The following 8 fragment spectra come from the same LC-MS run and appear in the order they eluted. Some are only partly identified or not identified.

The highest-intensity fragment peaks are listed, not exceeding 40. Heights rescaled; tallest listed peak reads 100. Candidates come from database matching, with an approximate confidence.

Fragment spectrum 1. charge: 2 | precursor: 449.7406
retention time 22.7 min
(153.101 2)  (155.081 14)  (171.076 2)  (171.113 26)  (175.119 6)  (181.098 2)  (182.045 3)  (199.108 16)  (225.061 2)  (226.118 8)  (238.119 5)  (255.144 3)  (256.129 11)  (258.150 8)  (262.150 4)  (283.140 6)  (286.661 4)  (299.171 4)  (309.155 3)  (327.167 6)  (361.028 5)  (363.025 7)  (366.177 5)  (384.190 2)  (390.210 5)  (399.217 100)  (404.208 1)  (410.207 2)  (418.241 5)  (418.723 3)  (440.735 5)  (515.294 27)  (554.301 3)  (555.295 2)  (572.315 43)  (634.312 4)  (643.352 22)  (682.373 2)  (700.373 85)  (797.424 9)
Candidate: TPGAGPGVSR (near certain, 99%)
Fragment matches: [(399.217, "y9^2"), (700.373, "y8"), (572.315, "y6"), (515.294, "y5"), (171.113, "a2"), (643.352, "y7"), (199.108, "b2"), (155.081, "internal-PG"), (256.129, "b3"), (797.424, "y9"), (226.118, "internal-PGA"), (258.150, "y5^2"), (327.167, "b4"), (175.119, "y1"), (283.140, "internal-PGAG"), (440.735, "precursor-18^2"), (238.119, "b3-18"), (418.241, "y4"), (390.210, "y9-18^2"), (366.177, "b5-18"), (286.661, "y6^2"), (262.150, "y2"), (299.171, "a4"), (309.155, "b4-18"), (554.301, "y6-18"), (384.190, "b5"), (181.098, "b2-18")]

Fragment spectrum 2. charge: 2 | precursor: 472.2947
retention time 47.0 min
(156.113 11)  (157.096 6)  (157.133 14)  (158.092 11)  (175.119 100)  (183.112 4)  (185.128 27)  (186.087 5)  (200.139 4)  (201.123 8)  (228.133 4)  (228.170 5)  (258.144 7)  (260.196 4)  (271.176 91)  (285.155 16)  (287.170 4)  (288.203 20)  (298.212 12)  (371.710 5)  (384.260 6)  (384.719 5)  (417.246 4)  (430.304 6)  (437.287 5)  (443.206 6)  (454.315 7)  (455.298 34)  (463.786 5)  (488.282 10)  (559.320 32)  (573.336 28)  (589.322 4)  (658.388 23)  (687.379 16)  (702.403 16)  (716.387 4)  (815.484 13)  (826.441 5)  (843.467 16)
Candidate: KIIEEALK (very likely, 90%)
Fragment matches: [(702.403, "y6"), (815.484, "y7"), (463.786, "precursor-17^2"), (589.322, "y5"), (260.196, "y2")]

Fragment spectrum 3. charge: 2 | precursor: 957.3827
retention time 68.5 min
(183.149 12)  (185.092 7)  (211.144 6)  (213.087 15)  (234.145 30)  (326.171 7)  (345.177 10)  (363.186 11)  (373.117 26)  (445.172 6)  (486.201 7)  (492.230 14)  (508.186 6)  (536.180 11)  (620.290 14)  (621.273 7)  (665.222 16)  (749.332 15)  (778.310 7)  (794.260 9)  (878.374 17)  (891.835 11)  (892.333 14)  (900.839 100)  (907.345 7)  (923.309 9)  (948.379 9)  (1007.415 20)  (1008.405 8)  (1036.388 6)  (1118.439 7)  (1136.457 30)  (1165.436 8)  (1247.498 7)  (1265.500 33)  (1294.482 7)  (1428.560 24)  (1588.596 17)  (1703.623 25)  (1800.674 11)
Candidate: IPDC(+57.02)YEEEEEQEESK (near certain, 99%)
Fragment matches: [(900.839, "y14^2"), (1265.500, "y10"), (1136.457, "y9"), (234.145, "y2"), (373.117, "internal-PDC(+57.02)"), (1703.623, "y13"), (1428.560, "y11"), (1007.415, "y8"), (878.374, "y7"), (1588.596, "y12"), (665.222, "internal-PDC(+57.02)YE"), (213.087, "internal-PD"), (749.332, "y6"), (492.230, "y4"), (620.290, "y5"), (892.333, "y14-17^2"), (183.149, "a2"), (536.180, "internal-PDC(+57.02)Y"), (1800.674, "y14"), (363.186, "y3"), (891.835, "y14-18^2"), (345.177, "y3-18"), (794.260, "internal-PDC(+57.02)YEE"), (948.379, "precursor-18^2"), (1165.436, "b9"), (326.171, "b3"), (1247.498, "y10-18"), (778.310, "b6"), (486.201, "b4"), (1294.482, "b10"), (1118.439, "y9-18"), (907.345, "b7"), (185.092, "internal-PD-28"), (211.144, "b2"), (1036.388, "b8")]

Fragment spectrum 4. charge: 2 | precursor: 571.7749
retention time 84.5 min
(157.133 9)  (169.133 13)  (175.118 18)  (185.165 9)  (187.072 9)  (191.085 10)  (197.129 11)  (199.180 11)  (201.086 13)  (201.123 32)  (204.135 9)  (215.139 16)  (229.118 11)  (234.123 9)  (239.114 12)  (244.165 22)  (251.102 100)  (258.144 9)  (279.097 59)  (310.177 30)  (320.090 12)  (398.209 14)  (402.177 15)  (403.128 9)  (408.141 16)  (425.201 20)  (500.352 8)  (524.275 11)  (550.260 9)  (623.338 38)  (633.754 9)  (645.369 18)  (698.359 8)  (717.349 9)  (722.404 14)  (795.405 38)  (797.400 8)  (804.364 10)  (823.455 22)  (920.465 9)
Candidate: DGM(+15.99)TVVVDYK (near certain, 99%)
Fragment matches: [(623.338, "y5"), (310.177, "y2"), (823.455, "y7"), (425.201, "y3"), (722.404, "y6"), (320.090, "b3"), (524.275, "y4"), (403.128, "b4-18")]

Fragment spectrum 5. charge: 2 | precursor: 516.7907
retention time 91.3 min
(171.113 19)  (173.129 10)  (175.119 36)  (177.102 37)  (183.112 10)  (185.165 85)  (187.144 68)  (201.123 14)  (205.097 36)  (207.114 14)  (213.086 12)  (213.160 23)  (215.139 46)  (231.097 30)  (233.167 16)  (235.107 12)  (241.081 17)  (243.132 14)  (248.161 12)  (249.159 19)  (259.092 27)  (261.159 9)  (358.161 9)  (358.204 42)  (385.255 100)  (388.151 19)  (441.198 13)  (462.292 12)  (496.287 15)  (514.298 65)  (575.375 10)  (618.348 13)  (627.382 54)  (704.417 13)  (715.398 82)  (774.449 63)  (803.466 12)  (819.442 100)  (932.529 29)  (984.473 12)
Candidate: QVLAVLM(+15.99)DK (toss-up, 60%) or anything else (toss-up, 40%)
Fragment matches: none made
Probably mixed in: VLDELTLTK, 2+, precursor 516.30. Ions: b2 213.160, y2 248.161, y4 462.292, y5 575.375, y6 704.417, y7 819.442, y8 932.529

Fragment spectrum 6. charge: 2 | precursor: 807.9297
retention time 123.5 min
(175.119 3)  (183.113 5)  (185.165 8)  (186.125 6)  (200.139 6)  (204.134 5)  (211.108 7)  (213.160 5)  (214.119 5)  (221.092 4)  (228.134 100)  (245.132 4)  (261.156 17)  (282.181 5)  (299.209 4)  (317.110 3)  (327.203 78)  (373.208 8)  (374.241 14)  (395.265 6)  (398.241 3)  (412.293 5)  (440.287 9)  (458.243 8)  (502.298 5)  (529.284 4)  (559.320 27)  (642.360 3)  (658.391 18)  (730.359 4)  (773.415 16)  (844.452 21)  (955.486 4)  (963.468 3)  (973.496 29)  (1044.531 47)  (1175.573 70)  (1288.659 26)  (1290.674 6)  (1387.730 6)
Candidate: LNVIMAEADVGQIGGK (near certain, 99%)
Fragment matches: [(228.134, "b2"), (327.203, "b3"), (1175.573, "y12"), (1044.531, "y11"), (973.496, "y10"), (559.320, "y6"), (1288.659, "y13"), (844.452, "y9"), (658.391, "y7"), (261.156, "y3"), (773.415, "y8"), (374.241, "y4"), (440.287, "b4"), (458.243, "internal-NVIM"), (185.165, "internal-VI-28"), (211.108, "b2-17"), (1387.730, "y14"), (186.125, "y2-18"), (200.139, "a2"), (214.119, "internal-NV"), (213.160, "internal-VI"), (204.134, "y2"), (412.293, "a4"), (502.298, "y5"), (955.486, "y10-18"), (299.209, "a3"), (245.132, "internal-IM"), (398.241, "internal-VGQI"), (642.360, "b6")]

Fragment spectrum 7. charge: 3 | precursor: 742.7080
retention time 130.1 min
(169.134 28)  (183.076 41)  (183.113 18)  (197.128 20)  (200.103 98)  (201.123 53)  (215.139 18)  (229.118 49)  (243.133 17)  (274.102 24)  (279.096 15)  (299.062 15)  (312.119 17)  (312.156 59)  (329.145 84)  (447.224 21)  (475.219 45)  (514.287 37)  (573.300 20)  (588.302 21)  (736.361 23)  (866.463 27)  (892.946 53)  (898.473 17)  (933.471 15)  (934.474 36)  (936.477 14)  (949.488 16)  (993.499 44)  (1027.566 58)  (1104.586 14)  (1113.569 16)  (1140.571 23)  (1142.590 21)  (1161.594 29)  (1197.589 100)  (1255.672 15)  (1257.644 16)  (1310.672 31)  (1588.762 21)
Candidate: AQELPVDYIGFGSIYHTSTK (near certain, 99%)
Fragment matches: [(1197.589, "y11"), (200.103, "b2"), (329.145, "b3"), (312.156, "internal-PVD"), (201.123, "internal-SI"), (892.946, "y16^2"), (475.219, "internal-PVDY"), (993.499, "y9"), (183.076, "b2-17"), (1310.672, "y12"), (169.134, "internal-PV-28"), (1140.571, "y10"), (736.361, "y6"), (588.302, "internal-PVDYI"), (1588.762, "y14"), (573.300, "y5"), (197.128, "internal-PV"), (183.113, "internal-SI-18"), (215.139, "internal-EL-28"), (312.119, "b3-17"), (243.133, "internal-EL"), (949.488, "y17^2"), (279.096, "internal-DY"), (936.477, "y8")]

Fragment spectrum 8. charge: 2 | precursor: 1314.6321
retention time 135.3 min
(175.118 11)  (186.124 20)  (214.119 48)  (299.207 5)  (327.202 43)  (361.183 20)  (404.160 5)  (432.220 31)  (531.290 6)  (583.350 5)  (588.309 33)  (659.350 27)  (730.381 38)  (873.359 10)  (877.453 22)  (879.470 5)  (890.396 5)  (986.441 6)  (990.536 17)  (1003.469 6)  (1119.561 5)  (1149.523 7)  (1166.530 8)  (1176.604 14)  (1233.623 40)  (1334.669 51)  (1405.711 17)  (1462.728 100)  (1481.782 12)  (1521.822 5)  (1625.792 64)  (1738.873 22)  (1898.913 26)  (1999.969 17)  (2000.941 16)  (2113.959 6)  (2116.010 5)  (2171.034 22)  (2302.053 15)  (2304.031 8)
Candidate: NVIMGNTC(+57.02)LYGATGGELFAAGVAGER (near certain, 99%)
Fragment matches: [(1462.728, "y16"), (1625.792, "y17"), (1334.669, "y14"), (214.119, "b2"), (327.202, "b3"), (1233.623, "y13"), (730.381, "y8"), (588.309, "y6"), (432.220, "y4"), (659.350, "y7"), (877.453, "y9"), (2171.034, "y22"), (1738.873, "y18"), (186.124, "a2"), (361.183, "y3"), (1405.711, "y15"), (1999.969, "y20"), (990.536, "y10"), (2302.053, "y23"), (1176.604, "y12"), (175.118, "y1"), (873.359, "b8-17"), (1166.530, "b10"), (1003.469, "b9"), (986.441, "b9-17"), (531.290, "y5"), (890.396, "b8"), (299.207, "a3"), (404.160, "internal-MGNT")]

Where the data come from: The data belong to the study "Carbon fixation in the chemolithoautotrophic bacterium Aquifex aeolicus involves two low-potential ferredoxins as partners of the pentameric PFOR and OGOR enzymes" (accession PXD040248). The specimen is from Aquifex aeolicus. Sample conditions: strain: VF5; material: cells; medium: SME mineral medium with thiosulfate under H2/CO2; time: late exponential phase; extract: total protein extract (5% SDS), S-Trap digestion. Protease used: trypsin. Which instrument and fragmentation? Q Exactive and HCD.